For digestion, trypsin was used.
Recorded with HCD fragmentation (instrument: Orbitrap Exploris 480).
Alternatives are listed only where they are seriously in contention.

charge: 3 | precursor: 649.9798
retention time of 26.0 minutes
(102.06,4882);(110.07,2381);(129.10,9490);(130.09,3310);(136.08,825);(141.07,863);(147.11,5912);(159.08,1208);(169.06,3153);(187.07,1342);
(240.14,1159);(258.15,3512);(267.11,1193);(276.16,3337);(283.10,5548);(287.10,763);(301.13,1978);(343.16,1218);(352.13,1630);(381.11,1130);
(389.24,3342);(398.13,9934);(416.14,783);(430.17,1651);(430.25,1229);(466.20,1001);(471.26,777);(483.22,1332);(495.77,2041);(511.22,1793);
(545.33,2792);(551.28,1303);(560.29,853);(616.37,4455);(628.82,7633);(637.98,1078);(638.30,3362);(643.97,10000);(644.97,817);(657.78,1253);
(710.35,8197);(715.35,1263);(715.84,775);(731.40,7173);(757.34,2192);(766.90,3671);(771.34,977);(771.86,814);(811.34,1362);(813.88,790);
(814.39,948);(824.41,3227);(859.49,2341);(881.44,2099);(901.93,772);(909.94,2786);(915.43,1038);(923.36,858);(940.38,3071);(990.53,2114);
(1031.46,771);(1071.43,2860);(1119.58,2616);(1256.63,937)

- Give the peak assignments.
  147.11 [y1], 276.16 [y2], 389.24 [y3], 545.33 [y5], 616.37 [y6], 731.40 [y7], 859.49 [y8], 430.25 [y8++], 990.53 [y9], 495.77 [y9++], 1119.58 [y10], 560.29 [y10++], 1256.63 [y11], 628.82 [y11++], 710.35 [y12++], 766.90 [y13++], 824.41 [y14++], 881.44 [y15++], 909.94 [y16++], 187.07 [b2], 416.14 [b4], 129.10 [y1-H2O], 130.09 [y1-NH3], 258.15 [y2-H2O], 551.28 [y10-H2O++], 169.06 [b2-H2O], 283.10 [b3-H2O], 398.13 [b4-H2O], 511.22 [b5-H2O], 811.34 [b7-H2O], 940.38 [b8-H2O], 1071.43 [b9-H2O], 657.78 [b11-H2O++], 771.34 [b14-H2O++], 102.06 [a1], 159.08 [a2], 643.97 [parent-H2O+++], 267.11 [internal HE], 287.10 [internal GND], 301.13 [internal YH], 343.16 [internal NDL], 430.17 [internal YHE], 110.07 [immonium H], 136.08 [immonium Y]

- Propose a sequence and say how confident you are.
  EGNDLYHEMKDAGVLEK
Confidence: secure, 99%

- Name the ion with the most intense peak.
  m/z 643.97: parent-H2O+++, the whole peptide after loss of water.

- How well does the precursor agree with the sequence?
  Error in ppm: +6.8 (calculated m/z 649.9754).

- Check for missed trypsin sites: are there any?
  1 in total, after K10.